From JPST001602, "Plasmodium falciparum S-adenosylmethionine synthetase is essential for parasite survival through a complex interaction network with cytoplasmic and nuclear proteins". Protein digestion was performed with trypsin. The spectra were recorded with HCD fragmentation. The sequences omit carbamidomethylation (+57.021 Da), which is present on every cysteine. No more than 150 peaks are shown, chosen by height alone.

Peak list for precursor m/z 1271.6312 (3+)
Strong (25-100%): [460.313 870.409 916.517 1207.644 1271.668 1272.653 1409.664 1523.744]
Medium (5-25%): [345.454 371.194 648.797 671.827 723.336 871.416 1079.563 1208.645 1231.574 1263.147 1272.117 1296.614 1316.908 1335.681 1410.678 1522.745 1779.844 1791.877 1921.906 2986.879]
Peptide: EDILDHFPNTNILQEIENNDLQQYDNNLSIIK [90%]
Precursor mass error: +4.6 ppm; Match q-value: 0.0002; Measured neutral mass: 3811.872 Da
Fragment annotation: 916.517 -> y8; 1523.744 -> b13 13C; 1207.644 -> y10; 460.313 -> y4; 1409.664 -> b12; 870.409 -> b7; 1208.645 -> y10 13C; 1791.877 -> y15; 1335.681 -> y11; 648.797 -> b11²⁺; 1410.678 -> b12 13C; 371.194 -> internal LQE; 1522.745 -> b13; 1079.563 -> y9; 871.416 -> b7 13C; 723.336 -> b6; 1779.844 -> b15